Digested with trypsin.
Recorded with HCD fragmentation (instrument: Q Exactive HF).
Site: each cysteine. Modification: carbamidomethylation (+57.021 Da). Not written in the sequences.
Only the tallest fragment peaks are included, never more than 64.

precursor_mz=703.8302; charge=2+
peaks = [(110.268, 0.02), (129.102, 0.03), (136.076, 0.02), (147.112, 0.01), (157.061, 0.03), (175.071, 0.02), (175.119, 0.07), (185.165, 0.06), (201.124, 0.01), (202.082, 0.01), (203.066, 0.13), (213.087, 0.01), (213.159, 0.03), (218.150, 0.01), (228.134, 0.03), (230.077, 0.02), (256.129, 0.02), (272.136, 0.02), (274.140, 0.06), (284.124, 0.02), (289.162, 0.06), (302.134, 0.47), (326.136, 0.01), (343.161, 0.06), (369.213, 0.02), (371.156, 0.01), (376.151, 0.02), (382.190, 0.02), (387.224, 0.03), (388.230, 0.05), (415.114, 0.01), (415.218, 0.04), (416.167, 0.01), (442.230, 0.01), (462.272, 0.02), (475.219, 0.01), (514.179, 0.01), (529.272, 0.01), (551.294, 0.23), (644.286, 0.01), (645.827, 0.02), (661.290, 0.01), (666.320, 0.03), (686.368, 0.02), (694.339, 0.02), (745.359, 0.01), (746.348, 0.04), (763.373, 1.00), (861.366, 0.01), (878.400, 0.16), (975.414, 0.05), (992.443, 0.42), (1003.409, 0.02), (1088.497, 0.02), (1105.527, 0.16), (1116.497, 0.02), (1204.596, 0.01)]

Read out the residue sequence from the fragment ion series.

The precursor ion (m/z 703.8302, charge 2+) has a neutral mass of 1405.646 Da.

Start at 19.018 (water plus a proton) and follow the y series from the C-terminus:
y1 175.119: +156.101 = R
y2 289.162: +114.043 = N
y3 388.230: +99.068 = V
y4 551.294: +163.064 = Y
y5 666.320: +115.026 = D
y6 763.373: +97.053 = P
y7 878.400: +115.027 = D
y8 992.443: +114.043 = N
y9 1105.527: +113.084 = L/I
y10 1204.596: +99.069 = V
Last y ion to whole peptide (MH+): 202.06 = tentatively D + S, order unknown

Start at 1.007 (a proton) and follow the b series from the N-terminus:
b2 203.066: +202.059 = tentatively A + M, or D + S, order unknown
b3 302.134: +99.068 = V
b4 415.218: +113.084 = L/I
b6 644.286: +229.068 = tentatively D + N, order unknown

Result: {202.059}VLNDPDYVNR, incomplete where a mass is shown. Read L as L or I.

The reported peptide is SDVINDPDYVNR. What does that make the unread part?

SD weighs 202.059, for the gap of 202.059.
Peptide mass: 1405.647 Da (calculated).

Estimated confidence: 0.99
Fragment matches:
175.119: y1
289.162: y2
388.230: y3
551.294: y4
666.320: y5
763.373: y6
382.190: y6++
878.400: y7
992.443: y8
1105.527: y9
1204.596: y10
203.066: b2
302.134: b3
415.218: b4
644.286: b6
272.136: y2-NH3
745.359: y6-H2O
746.348: y6-NH3
861.366: y7-NH3
975.414: y8-NH3
1088.497: y9-NH3
284.124: b3-H2O
175.071: a2
274.140: a3
387.224: a4
185.165: internal-VI-CO
202.082: internal-ND-CO
213.087: internal-DP
213.159: internal-VI
228.134: internal-IN
230.077: internal-ND
343.161: internal-IND
376.151: internal-PDY
442.230: internal-DVIN
475.219: internal-PDYV
136.076: Imm-Y